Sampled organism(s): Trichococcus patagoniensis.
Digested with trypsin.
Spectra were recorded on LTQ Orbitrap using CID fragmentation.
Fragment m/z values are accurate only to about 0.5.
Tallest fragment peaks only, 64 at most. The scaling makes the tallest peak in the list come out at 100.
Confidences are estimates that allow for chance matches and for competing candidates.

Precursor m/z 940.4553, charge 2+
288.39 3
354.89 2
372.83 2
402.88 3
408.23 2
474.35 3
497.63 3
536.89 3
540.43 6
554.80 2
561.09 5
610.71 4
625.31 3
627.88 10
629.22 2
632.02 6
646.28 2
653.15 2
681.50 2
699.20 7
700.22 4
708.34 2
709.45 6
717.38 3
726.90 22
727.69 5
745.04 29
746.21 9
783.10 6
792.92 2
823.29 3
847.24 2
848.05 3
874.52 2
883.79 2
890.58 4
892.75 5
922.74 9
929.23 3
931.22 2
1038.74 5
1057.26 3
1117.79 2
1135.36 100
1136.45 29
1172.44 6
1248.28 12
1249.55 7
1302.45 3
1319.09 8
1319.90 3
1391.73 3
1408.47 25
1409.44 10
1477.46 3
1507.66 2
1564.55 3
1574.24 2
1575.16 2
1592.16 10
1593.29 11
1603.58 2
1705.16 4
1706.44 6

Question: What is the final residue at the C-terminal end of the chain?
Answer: Residue: arginine (R).

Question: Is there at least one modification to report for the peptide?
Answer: Yes, it is modified: carbamidomethylation on C6.

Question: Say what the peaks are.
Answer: 402.88 -> y3 +DIR, 561.09 -> y5 +SA, 708.34 -> y6 +F, 823.29 -> y7 +D, 1135.36 -> y10 +PSQ, 1248.28 -> y11 +L, 1408.47 -> y12 +C(cam), 1507.66 -> y13 +V, 847.24 -> y15++ +EG, 632.02 -> b6, 745.04 -> b7 +L, 929.23 -> b9 +PS, 1057.26 -> b10 +Q, 1172.44 -> b11 +D, 1477.46 -> b14 +FSA, 354.89 -> b4-H2O, 726.90 -> b7-H2O, 1302.45 -> b12-NH3, 717.38 -> a7, 931.22 -> prec-H2O++, 746.21 -> b7 13C, 1136.45 -> y10 13C, 1409.44 -> y12 13C

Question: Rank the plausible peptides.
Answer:
  VSEGVC(cam)LPSQDFSADIR 0.99

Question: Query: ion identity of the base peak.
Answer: m/z: 1135.36 | Ion: y10 | Description: the last 10 residues (PSQDFSADIR), charge 1+

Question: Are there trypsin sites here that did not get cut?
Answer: No missed sites.

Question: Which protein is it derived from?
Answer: Transcription-repair-coupling factor (mfd, A0A2T5IPB0), residues 333 to 349.